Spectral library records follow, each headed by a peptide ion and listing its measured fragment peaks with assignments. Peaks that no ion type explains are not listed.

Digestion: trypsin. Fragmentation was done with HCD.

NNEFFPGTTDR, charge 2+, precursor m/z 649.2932
<pre>
112.087: 8.4 [imm. R-NH3]
120.081: 62.7 [imm. F]
175.119: 51.7 [y1+]
212.067: 19.4 [b2-NH3+]
229.094: 34.7 [b2+]
323.664: 5.4 [y6++]
341.111: 18.8 [b3-NH3+]
358.136: 32.5 [b3+]
488.180: 5.7 [b4-NH3+]
549.265: 9.1 [y5+]
628.311: 4.6 [y6-H2O+]
646.316: 100.0 [y6+]
793.392: 43.0 [y7+]
940.455: 36.7 [y8+]
1069.501: 15.7 [y9+]
</pre>
Confidence in the match: 0.99